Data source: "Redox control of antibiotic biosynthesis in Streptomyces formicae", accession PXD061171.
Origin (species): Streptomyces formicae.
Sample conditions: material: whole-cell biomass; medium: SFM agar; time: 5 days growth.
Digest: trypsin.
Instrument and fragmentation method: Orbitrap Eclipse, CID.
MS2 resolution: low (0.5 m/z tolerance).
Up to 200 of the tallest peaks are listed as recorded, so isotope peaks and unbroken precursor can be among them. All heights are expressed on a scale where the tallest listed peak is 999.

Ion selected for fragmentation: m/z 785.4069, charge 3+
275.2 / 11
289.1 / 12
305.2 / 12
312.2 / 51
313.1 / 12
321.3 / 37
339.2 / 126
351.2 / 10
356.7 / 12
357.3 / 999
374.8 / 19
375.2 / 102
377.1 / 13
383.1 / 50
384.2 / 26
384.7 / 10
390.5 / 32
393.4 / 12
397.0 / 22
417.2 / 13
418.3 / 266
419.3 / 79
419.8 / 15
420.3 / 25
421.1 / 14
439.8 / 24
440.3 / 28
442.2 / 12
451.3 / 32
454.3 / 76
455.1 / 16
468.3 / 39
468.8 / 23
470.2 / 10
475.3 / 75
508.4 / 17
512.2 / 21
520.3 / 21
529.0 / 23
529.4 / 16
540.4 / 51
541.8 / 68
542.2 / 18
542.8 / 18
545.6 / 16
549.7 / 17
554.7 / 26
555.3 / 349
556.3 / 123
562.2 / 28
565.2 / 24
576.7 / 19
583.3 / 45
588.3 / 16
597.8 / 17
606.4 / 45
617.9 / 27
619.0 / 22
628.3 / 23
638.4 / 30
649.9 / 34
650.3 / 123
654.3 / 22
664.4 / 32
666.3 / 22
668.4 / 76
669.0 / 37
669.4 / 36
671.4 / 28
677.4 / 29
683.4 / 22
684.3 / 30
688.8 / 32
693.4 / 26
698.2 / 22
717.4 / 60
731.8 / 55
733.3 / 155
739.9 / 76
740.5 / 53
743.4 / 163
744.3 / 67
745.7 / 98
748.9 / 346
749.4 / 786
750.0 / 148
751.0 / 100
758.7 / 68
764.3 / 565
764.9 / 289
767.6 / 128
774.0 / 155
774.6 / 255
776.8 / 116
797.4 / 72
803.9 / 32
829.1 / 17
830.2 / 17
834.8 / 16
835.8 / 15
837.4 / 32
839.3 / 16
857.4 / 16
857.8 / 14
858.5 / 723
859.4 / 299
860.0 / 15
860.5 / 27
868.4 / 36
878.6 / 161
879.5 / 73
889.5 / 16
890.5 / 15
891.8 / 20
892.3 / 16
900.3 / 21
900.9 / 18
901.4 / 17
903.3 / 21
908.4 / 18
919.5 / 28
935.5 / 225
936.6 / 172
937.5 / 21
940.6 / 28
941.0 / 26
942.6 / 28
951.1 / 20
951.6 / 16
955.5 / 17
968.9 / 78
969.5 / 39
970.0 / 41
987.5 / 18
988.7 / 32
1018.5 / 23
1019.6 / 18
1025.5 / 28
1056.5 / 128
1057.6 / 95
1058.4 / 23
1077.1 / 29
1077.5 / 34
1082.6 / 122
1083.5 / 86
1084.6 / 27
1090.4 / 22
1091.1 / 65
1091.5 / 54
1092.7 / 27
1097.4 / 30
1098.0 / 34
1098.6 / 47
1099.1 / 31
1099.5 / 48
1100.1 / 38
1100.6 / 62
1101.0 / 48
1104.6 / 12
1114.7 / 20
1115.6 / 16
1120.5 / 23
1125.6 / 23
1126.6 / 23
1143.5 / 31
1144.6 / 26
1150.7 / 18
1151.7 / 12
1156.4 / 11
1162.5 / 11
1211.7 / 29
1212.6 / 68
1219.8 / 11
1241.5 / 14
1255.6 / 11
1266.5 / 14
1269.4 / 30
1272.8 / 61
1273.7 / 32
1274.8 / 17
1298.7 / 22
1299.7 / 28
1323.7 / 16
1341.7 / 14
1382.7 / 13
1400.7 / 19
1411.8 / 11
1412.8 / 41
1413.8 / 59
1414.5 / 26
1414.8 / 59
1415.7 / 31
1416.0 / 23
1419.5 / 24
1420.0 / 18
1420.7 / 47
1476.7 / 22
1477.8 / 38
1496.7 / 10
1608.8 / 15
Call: (+304.21)-IGPGNDPTSEM(+15.99)GPLITAAHR
Estimated confidence: firm, 99%
Chemical formula: C94[13C]7H165N27[15N]2O33S | Calculated monoisotopic mass: 2353.2021 Da | Mass error: -1.4 ppm | Share of listed intensity explained: 32% | Bonds covered: 13 of 19 | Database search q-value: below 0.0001 | Source protein: methylmalonate-semialdehyde dehydrogenase (CoA acylating) (KY5_2882c, A0A291Q7Y1) | Measured neutral mass: 2353.199 Da
Interpreted peaks:
- y2+, 312.2
- y3+, 383.1
- y4+, 454.3
- y5+, 555.3
- y6+, 668.4
- y8+, 878.6
- y9+, 935.5
- y10+, 1082.6
- y10++, 541.8
- y12+, 1298.7
- y12++, 649.9
- y14++, 748.9
- b1+, 418.3
- b2+, 475.3
- b5+, 743.4
- b6+, 858.5
- b8+, 1056.5
- b12+, 1476.7
- b9-H2O+, 1125.6
- b9-NH3+, 1126.6
- b1+ iso1, 419.3
- y5+ iso1, 556.3
- b5+ iso1, 744.3
- b6+ iso1, 859.4
- y8+ iso1, 879.5
- y9+ iso1, 936.6
- b8+ iso1, 1057.6
- y10+ iso1, 1083.5